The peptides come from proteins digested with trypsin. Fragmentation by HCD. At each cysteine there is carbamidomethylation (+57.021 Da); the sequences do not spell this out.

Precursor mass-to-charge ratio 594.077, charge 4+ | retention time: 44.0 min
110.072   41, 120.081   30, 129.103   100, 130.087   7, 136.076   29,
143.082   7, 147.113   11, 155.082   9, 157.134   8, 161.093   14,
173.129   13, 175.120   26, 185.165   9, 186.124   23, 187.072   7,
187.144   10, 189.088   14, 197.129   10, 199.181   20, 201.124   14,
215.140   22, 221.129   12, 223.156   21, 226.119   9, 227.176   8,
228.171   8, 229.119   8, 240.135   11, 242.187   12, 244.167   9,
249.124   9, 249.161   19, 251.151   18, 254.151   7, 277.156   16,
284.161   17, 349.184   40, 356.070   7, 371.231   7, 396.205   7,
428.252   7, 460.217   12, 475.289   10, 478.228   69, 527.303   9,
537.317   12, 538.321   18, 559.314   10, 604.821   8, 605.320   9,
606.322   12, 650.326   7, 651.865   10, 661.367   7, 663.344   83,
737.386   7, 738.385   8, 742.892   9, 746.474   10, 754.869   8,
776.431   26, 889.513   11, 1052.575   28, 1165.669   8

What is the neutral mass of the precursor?
2372.279 Da; that is (m/z − 1.00728) times 4.

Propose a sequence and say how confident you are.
{"TSLKEIGENVHIYLIGKESSR": "very strong, 99%"}

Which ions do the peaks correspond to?
ion	m/z
imm(H)	110.072
imm(Y)	136.076
a2	161.093
int SL-CO	173.129
y1	175.120
int GK	186.124
int GE	187.072
b2	189.088
int LI-CO	199.181
int SL	201.124
int HI-CO	223.156
int LI	227.176
int LK	242.187
int IY-CO	249.161
int HI	251.151
int IY	277.156
b3-H2O	284.161
y3	349.184
int LKE	371.231
int KEIG	428.252
y4-H2O	460.217
y4	478.228
int HIYL	527.303
b5	559.314
b11++	604.821
b11++ iso1	605.320
y5	606.322
y11++	651.865
b12++	661.367
y6	663.344
b13++	742.892
y7	776.431
y8	889.513
y9	1052.575
y10	1165.669

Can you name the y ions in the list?
y1, y3, y4, y5, y6, y7, y8, y9, y10 and y11.

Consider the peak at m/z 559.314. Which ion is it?
m/z 559.314 is identified as b5, representing the first 5 residues (TSLKE), charge 1+.